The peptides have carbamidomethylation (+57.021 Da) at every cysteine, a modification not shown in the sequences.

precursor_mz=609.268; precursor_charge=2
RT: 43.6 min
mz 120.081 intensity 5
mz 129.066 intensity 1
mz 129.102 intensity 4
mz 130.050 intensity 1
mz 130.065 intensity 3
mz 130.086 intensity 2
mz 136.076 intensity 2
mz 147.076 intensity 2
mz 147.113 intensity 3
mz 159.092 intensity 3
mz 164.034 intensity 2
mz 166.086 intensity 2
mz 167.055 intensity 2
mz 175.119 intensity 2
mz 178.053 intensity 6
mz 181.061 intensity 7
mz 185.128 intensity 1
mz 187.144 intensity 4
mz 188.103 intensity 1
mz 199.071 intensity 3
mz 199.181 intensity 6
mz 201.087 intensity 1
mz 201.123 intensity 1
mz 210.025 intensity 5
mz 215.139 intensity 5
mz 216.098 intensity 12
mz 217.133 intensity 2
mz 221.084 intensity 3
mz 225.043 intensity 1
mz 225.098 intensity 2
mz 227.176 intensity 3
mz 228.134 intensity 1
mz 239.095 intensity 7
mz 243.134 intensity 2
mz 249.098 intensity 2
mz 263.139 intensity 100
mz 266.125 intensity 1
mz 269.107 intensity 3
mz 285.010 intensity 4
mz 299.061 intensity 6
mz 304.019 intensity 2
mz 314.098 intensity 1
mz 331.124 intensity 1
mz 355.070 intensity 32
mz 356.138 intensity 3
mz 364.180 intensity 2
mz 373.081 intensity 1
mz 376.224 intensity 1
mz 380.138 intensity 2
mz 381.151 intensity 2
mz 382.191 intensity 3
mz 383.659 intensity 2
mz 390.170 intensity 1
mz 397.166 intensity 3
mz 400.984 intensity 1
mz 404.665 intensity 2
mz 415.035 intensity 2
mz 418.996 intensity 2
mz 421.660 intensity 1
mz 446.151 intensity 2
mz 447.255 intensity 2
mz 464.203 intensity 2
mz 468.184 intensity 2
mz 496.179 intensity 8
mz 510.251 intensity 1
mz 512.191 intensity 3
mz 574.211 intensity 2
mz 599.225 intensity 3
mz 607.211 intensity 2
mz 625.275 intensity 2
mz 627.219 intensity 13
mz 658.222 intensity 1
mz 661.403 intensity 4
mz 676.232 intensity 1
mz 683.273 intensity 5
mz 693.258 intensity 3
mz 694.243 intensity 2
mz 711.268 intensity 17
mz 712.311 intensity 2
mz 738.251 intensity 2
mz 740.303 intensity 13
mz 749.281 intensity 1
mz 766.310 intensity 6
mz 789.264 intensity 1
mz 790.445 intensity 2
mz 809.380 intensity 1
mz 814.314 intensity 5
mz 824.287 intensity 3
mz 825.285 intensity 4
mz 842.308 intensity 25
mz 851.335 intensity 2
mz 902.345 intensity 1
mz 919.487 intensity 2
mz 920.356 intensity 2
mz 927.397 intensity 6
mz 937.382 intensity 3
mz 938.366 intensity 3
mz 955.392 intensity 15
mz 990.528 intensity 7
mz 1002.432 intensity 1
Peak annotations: 166.086 (y1), 263.139 (y2), 376.224 (y3), 1002.432 (y8), 216.098 (b2), 331.124 (b3), 446.151 (b4), 574.211 (b5), 711.268 (b6), 356.138 (b6++), 842.308 (b7), 421.660 (b7++), 955.392 (b8), 199.071 (b2-NH3), 314.098 (b3-NH3), 693.258 (b6-H2O), 694.243 (b6-NH3), 825.285 (b7-NH3), 937.382 (b8-H2O), 938.366 (b8-NH3), 188.103 (a2), 683.273 (a6), 814.314 (a7), 927.397 (a8), 266.125 (internal-QH), 269.107 (internal-HM), 381.151 (internal-DQH), 382.191 (internal-HML), 397.166 (internal-QHM), 496.179 (internal-DDQH), 510.251 (internal-QHML), 512.191 (internal-DQHM), 120.081 (imm F)
Call: SQDDQHMLPF 98%
Calculated monoisotopic mass: 1216.5183 Da
Intensity explained: 53%
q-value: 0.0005
Protein match: NACHT, LRR and PYD domains-containing protein 2 (NLRP2, Q9NX02)
Species: Homo sapiens
Peptide ends: one end was not made by the enzyme
Residues whose order the peaks leave open: S1-Q2

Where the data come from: The sample was obtained from Homo sapiens. Recorded for this sample: material: oocyte (single cell); time: metaphase II; treatment: in vitro maturation. Proteins were digested with trypsin. Instrument: Q Exactive HF; fragmentation: HCD.